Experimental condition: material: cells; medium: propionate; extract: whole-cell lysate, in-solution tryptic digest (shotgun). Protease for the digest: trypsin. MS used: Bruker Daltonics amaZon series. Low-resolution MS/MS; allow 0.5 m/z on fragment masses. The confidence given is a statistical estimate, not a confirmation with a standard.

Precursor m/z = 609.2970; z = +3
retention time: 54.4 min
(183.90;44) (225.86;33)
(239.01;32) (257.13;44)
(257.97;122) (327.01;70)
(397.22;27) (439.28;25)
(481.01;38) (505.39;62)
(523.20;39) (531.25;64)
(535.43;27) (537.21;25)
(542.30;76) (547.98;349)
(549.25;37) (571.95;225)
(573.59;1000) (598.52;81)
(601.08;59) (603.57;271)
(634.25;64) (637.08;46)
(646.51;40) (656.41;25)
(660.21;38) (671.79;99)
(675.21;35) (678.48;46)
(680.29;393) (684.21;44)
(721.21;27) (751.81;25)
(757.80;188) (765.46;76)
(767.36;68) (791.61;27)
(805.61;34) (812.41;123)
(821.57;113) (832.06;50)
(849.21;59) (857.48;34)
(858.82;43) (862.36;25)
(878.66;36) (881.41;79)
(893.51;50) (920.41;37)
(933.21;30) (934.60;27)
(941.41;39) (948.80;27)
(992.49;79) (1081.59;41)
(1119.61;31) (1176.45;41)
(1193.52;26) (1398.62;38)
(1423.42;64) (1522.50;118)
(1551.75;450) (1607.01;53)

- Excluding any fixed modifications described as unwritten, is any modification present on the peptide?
  Nope.

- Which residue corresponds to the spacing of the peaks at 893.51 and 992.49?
  They sit 98.98 apart, and that matches valine (V) (residue mass 99.07).

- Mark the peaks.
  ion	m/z
y10(2+)	573.59
b14	1551.75
b6	680.29
y14(3+)	547.98
parent-H2O(3+)	603.57
y15(3+)	571.95
y13(2+)	757.80
y14-H2O(2+)	812.41
y14(2+)	821.57
y8	992.49
y6	765.46
b14-H2O(2+)	767.36
b10(2+)	531.25
y5	634.25
y7	893.51
y2-H2O	257.13
b12(2+)	646.51
y12	1398.62

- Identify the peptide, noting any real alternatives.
  IAKDDHPGVQMVMEQK (secure, 99%)

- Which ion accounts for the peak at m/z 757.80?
  The identity of the m/z 757.80 peak is y13(2+): the last 13 residues (DDHPGVQMVMEQK), charge 2+.